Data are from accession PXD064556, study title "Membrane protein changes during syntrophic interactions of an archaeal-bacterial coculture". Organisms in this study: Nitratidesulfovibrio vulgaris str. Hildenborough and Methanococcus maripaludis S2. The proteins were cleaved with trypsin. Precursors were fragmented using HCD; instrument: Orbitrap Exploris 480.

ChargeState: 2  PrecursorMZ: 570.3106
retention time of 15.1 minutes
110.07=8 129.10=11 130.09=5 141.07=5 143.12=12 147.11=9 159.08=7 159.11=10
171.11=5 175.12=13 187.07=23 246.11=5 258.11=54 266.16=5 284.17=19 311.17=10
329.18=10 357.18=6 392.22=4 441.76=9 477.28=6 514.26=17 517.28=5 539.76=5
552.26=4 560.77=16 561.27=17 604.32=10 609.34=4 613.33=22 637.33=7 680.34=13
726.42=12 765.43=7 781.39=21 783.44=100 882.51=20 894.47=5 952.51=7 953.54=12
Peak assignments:
147.11: y1
284.17: y2
514.26: y4
613.33: y5
726.42: y6
783.44: y7
392.22: y7(2+)
882.51: y8
441.76: y8(2+)
953.54: y9
477.28: y9(2+)
187.07: b2
258.11: b3
357.18: b4
129.10: y1-H2O
130.09: y1-NH3
266.16: y2-H2O
765.43: y7-H2O
159.08: a2
329.18: a4
143.12: int AV-CO
171.11: int AV
110.07: imm(H)
Best hit: ADAVGLVTEHK (prob. 99%)
Mods: none
Elemental formula: C49H82N14O17
Precursor mass error: +7.4 ppm
Share of listed intensity explained: 71%
Cleavages seen: 8 of 10
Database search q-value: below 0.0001
Protein match: FeMo cofactor biosynthesis protein NifB (MMP0658, Q6LZH0)
Protein positions: 268-278
Protein's organism: Methanococcus maripaludis
Measured neutral mass: 1138.607 Da
Stretches of unproven order: A1-D2, T8-E9